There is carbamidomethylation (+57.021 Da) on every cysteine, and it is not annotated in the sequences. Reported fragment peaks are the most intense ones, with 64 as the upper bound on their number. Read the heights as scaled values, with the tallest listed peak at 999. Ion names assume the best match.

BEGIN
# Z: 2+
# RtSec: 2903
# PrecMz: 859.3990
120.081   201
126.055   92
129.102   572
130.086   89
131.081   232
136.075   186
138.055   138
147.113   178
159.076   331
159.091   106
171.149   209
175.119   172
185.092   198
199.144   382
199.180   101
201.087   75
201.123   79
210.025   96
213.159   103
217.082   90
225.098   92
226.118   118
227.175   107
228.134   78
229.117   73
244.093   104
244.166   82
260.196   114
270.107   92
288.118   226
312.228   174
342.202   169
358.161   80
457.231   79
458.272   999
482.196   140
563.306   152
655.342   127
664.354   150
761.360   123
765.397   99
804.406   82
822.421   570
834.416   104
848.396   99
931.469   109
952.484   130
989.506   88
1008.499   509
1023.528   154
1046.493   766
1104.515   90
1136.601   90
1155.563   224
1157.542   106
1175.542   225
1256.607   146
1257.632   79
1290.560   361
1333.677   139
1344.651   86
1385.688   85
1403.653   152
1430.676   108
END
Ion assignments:
| m/z | ion |
|---|---|
| 147.113 | y1 |
| 260.196 | y2 |
| 563.306 | y5 |
| 664.354 | y6 |
| 765.397 | y7 |
| 822.421 | y8 |
| 1008.499 | y9 |
| 1155.563 | y10 |
| 1256.607 | y11 |
| 1430.676 | y13 |
| 159.076 | b2 |
| 288.118 | b3 |
| 129.102 | y1-H2O |
| 130.086 | y1-NH3 |
| 804.406 | y8-H2O |
| 270.107 | b3-H2O |
| 131.081 | a2 |
| 120.081 | imm. F |
| 159.091 | imm. W |
Call: SAESSTFWGTTSSELK
Posterior probability: 0.99
Molecular formula: C74H112N18O29
Theoretical neutral mass: 1716.7843 Da
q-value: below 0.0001
Observed mass: 1716.783 Da
Residues whose order the peaks leave open: S1-A2, S12-E14

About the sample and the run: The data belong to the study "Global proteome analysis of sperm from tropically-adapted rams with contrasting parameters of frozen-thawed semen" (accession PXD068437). Taxon: Ovis aries. Conditions of this sample: strain: hair sheep. The digest was prepared with trypsin. Measured on Q Exactive Plus.